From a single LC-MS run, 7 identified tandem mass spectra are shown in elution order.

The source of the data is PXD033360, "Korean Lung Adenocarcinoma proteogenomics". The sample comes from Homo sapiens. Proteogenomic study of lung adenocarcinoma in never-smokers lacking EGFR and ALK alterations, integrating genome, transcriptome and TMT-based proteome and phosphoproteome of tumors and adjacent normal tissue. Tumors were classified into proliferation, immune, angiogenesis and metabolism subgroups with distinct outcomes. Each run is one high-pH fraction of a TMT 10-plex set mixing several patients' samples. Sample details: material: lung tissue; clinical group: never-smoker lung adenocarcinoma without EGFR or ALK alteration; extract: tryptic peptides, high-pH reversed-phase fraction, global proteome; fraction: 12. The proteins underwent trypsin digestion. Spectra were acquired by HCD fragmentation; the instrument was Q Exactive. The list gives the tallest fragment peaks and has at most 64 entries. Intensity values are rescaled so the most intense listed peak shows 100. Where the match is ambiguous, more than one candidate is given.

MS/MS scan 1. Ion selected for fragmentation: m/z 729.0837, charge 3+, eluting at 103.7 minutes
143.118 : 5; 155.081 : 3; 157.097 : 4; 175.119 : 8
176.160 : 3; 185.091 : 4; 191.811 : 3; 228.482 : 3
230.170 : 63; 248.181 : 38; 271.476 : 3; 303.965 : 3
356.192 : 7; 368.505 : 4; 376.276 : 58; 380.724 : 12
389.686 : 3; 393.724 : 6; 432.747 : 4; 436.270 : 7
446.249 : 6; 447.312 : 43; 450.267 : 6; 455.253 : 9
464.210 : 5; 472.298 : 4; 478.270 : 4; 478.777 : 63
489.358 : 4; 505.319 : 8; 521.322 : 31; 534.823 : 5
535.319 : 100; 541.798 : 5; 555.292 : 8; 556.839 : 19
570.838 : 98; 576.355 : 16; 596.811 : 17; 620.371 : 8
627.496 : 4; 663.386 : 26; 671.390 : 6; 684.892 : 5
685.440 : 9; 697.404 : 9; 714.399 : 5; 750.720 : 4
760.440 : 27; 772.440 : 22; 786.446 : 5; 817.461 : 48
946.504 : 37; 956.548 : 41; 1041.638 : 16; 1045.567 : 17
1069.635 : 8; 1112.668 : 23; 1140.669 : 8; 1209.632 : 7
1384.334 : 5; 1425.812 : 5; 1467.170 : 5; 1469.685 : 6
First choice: (+229.16)-RGAGTGGLGLAVEGPSEAK(+229.16) (confidence 99%)
Error: +1.1 ppm | Matched intensity: 71% | Cleavages seen: 12 of 18 | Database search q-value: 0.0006
Peak labels: 376.28: y1 +K(+229.16) | 447.31: y2 +A | 576.36: y3 +E | 663.39: y4 +S | 760.44: y5 +P | 380.72: y5^2 | 817.46: y6 +G | 946.50: y7 +E | 1045.57: y8 +V | 786.45: b7 | 393.72: b7^2 | 450.27: b8^2 +L | 956.55: b9 +G | 478.78: b9^2 | 1069.64: b10 +L | 535.32: b10^2 | 1140.67: b11 +A | 570.84: b11^2 | 620.37: b12^2 +V | 684.89: b13^2 +E | 1425.81: b14 +G | 1041.64: a10 | 1112.67: a11 | 155.08: internal GP | 157.10: internal PS-CO | 185.09: internal PS | 230.17: cleaved tag

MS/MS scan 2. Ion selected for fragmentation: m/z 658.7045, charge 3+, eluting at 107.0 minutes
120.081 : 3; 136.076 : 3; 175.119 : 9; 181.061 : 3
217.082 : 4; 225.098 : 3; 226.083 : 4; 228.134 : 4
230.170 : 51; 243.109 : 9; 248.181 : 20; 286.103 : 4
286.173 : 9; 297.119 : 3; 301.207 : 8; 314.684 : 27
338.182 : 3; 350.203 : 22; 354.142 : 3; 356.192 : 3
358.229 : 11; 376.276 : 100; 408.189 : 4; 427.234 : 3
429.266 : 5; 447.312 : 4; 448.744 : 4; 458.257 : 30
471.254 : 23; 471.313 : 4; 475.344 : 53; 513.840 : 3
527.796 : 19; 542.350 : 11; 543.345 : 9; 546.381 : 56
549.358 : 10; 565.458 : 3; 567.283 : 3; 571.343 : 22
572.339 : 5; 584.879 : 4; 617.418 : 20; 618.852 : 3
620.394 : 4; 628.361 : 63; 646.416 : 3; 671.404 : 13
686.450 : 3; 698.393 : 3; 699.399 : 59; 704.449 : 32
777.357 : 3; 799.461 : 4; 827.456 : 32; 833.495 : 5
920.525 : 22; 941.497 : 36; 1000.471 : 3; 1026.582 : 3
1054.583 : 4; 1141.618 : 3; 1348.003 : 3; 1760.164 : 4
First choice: (+229.16)-GGNLGAQNLSESAAVK(+229.16) (confidence 99%)
Error: -1.6 ppm | Matched intensity: 70% | Cleavages seen: 13 of 15 | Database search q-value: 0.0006
Peak labels: 376.28: y1 +K(+229.16) | 475.34: y2 +V | 546.38: y3 +A | 617.42: y4 +A | 704.45: y5 +S | 833.50: y6 +E | 920.53: y7 +S | 458.26: b3 +(+229.16)-GGN | 571.34: b4 +L | 628.36: b5 +G | 699.40: b6 +A | 827.46: b7 +Q | 941.50: b8 +N | 1054.58: b9 +L | 1141.62: b10 +S | 543.35: a4 | 671.40: a6 | 799.46: a7 | 1026.58: a9 | 217.08: internal SE | 228.13: internal NL | 243.11: internal QN | 356.19: internal QNL | 230.17: cleaved tag

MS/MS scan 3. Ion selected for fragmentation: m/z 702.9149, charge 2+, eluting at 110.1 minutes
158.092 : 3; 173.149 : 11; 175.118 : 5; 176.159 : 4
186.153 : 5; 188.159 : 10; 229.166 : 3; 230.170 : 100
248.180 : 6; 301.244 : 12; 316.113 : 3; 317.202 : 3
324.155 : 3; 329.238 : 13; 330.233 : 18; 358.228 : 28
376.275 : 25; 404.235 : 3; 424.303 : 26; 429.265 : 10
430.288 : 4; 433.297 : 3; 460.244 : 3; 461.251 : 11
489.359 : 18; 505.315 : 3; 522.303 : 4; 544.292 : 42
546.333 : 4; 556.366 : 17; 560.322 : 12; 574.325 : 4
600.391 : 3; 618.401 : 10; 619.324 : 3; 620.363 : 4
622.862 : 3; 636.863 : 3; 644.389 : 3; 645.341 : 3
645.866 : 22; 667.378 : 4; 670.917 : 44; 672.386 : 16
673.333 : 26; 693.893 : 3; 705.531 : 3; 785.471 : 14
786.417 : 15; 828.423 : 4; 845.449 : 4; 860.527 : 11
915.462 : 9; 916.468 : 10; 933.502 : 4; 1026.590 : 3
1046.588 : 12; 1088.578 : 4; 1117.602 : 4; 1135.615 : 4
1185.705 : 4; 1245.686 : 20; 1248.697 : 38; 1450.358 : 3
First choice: (+229.16)-QADELLEK(+229.16) isolated at M+1 (confidence 99%)
Matched intensity: 43% | Cleavages seen: 7 of 7 | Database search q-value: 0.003
Peak labels: 376.28: y1 +K(+229.16) | 505.32: y2 +E | 618.40: y3 +L | 860.53: y5 +EL | 1046.59: y7 +AD | 358.23: b1 +(+229.16)-Q | 429.27: b2 +A | 544.29: b3 +D | 673.33: b4 +E | 786.42: b5 +L | 600.39: y3-H2O | 330.23: a1 | 645.34: a4 | 693.89: precursor-NH3^2 | 316.11: internal ADE | 230.17: cleaved tag

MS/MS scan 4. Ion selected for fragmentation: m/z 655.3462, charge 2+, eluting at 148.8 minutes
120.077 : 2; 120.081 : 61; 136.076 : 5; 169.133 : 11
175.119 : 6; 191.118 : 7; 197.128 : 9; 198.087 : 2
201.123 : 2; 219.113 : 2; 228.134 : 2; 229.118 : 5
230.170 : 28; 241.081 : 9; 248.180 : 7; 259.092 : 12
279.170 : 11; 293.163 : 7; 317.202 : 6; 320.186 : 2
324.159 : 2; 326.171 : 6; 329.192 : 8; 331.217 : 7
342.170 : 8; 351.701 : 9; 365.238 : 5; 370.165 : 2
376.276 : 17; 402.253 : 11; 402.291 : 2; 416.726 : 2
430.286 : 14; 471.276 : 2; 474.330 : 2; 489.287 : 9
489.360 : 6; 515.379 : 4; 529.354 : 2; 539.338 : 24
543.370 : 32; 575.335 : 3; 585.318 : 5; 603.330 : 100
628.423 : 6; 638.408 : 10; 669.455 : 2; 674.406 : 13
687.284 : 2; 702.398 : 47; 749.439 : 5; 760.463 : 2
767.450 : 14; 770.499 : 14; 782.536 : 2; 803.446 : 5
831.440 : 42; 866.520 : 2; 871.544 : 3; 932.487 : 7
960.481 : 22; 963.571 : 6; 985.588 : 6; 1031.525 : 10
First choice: (+229.16)-TASNVEEAFI (confidence 99%)
Error: +1.1 ppm | Matched intensity: 60% | Cleavages seen: 8 of 9 | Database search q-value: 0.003
Peak labels: 279.17: y2 +FI | 331.22: b1 +(+229.16)-T | 402.25: b2 +A | 489.29: b3 +S | 603.33: b4 +N | 702.40: b5 +V | 831.44: b6 +E | 960.48: b7 +E | 1031.53: b8 +A | 471.28: b3-H2O | 585.32: b4-H2O | 575.34: a4 | 674.41: a5 | 803.45: a6 | 932.49: a7 | 191.12: internal AF-CO | 201.12: internal VE-CO | 219.11: internal AF | 229.12: internal VE | 241.08: internal EE-H2O | 259.09: internal EE | 120.08: imm F | 230.17: cleaved tag

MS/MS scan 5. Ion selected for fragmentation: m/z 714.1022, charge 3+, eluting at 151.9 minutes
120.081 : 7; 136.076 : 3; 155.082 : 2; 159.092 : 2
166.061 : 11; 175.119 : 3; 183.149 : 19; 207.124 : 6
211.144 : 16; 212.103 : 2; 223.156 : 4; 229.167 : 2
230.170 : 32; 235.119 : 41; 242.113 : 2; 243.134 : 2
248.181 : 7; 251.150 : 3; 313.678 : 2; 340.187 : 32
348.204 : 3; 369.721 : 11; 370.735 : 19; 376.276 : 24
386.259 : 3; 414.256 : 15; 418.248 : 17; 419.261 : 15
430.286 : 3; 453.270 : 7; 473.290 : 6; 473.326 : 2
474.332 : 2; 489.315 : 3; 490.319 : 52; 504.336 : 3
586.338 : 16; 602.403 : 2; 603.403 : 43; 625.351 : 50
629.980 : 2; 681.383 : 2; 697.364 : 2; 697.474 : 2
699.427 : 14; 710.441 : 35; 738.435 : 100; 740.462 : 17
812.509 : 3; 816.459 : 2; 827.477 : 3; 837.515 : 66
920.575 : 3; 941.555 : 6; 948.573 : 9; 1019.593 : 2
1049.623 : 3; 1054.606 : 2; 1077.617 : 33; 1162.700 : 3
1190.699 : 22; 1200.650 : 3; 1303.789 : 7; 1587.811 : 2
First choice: (+229.16)-PSPNIPIELIPHINK(+229.16) (confidence 99%)
Error: +1.2 ppm | Matched intensity: 83% | Cleavages seen: 11 of 14 | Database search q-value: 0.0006
Peak labels: 376.28: y1 +K(+229.16) | 490.32: y2 +N | 603.40: y3 +I | 740.46: y4 +H | 370.74: y4^2 | 837.52: y5 +P | 419.26: y5^2 | 414.26: b2 +(+229.16)-PS | 625.35: b4 +PN | 738.44: b5 +I | 948.57: b7 +PI | 1077.62: b8 +E | 1190.70: b9 +L | 1303.79: b10 +I | 473.29: y2-NH3 | 386.26: a2 | 710.44: a5 | 920.58: a7 | 1049.62: a8 | 1162.70: a9 | 183.15: internal IP-CO | 207.12: internal PH-CO | 211.14: internal IP | 212.10: internal PN | 223.16: internal HI-CO | 235.12: internal PH | 243.13: internal IE | 251.15: internal HI | 340.19: internal PIE | 348.20: internal IPH | 453.27: internal IPIE | 230.17: cleaved tag

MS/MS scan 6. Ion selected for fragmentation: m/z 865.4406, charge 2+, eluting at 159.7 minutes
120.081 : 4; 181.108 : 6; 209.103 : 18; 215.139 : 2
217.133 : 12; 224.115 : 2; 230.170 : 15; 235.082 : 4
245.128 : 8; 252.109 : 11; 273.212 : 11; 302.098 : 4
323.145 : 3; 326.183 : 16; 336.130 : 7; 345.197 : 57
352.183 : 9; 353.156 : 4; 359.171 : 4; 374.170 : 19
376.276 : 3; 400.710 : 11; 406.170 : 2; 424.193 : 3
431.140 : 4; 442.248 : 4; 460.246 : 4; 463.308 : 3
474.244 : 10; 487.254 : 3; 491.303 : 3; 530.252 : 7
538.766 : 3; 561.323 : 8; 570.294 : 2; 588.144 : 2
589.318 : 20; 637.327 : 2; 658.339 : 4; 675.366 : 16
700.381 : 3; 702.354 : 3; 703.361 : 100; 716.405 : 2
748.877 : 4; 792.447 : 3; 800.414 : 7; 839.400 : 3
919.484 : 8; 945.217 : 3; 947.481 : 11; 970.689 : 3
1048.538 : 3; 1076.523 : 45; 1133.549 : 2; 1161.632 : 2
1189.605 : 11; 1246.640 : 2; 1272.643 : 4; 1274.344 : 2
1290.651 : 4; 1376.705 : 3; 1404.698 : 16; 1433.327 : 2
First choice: (+229.16)-DPFNPFELTNHAV (confidence 99%)
Error: -0.4 ppm | Matched intensity: 77% | Cleavages seen: 10 of 12 | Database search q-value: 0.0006
Peak labels: 326.18: y3 +HAV | 345.20: b1 +(+229.16)-D | 442.25: b2 +P | 589.32: b3 +F | 703.36: b4 +N | 800.41: b5 +P | 947.48: b6 +F | 1076.52: b7 +E | 1189.61: b8 +L | 1290.65: b9 +T | 1404.70: b10 +N | 637.33: y6-NH3 | 1272.64: b9-H2O | 561.32: a3 | 675.37: a4 | 919.48: a6 | 1376.71: a10 | 181.11: internal HA-CO | 209.10: internal HA | 215.14: internal LT | 217.13: internal PF-CO | 224.12: internal NH-CO | 245.13: internal PF | 252.11: internal NH | 323.15: internal NHA | 353.16: internal TNH | 359.17: internal PFN | 374.17: internal PFE | 424.19: internal TNHA | 487.25: internal PFEL | 120.08: imm F | 230.17: cleaved tag

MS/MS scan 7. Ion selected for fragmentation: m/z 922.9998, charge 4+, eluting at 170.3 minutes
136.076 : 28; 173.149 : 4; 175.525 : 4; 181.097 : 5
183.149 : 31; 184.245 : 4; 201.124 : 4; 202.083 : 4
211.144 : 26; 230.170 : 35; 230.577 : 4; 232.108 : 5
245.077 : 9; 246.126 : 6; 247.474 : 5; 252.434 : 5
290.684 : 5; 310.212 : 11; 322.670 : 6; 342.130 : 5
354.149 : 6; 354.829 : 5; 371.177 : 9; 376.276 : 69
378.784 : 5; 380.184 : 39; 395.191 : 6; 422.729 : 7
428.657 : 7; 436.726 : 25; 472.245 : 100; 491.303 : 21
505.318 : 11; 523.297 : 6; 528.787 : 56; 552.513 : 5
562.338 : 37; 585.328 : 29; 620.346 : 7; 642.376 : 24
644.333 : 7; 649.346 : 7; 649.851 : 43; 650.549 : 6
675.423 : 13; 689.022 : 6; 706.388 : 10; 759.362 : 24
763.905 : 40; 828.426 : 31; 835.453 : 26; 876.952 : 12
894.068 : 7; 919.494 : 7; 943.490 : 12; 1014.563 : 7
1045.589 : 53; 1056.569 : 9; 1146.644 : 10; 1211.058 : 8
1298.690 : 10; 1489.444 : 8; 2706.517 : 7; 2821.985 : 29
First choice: (+229.16)-YNHDIALLELDEPLVLNSYVTPIC(+57.02)IADK(+229.16) isolated at M+2 (confidence 95%); alternatively (+229.16)-YNHDIALLELDEPLVLN(+0.98)SYVTPIC(+57.02)IADK(+229.16) isolated at M+1 (confidence 5%)
Deamidation and a 13C precursor both add about 1 Da.
Matched intensity: 79% | Cleavages seen: 18 of 27 | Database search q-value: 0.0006
Peak labels under the best match: 376.28: y1 +K(+229.16) | 491.30: y2 +D | 562.34: y3 +A | 675.42: y4 +I | 835.45: y5 +C(+57.02) | 1045.59: y7 +PI | 523.30: y7^2 | 1146.64: y8 +T | 644.33: b3 +(+229.16)-YNH | 322.67: b3^2 | 759.36: b4 +D | 380.18: b4^2 | 436.73: b5^2 +I | 943.49: b6 +A | 472.25: b6^2 | 1056.57: b7 +L | 528.79: b7^2 | 585.33: b8^2 +L | 1298.69: b9 +E | 649.85: b9^2 | 706.39: b10^2 +L | 763.91: b11^2 +D | 828.43: b12^2 +E | 876.95: b13^2 +P | 371.18: b4-H2O^2 | 183.15: internal PL-CO | 201.12: internal VT | 202.08: internal NS | 211.14: internal PL | 245.08: internal DE | 310.21: internal PLV | 342.13: internal DEP | 136.08: imm Y | 230.17: cleaved tag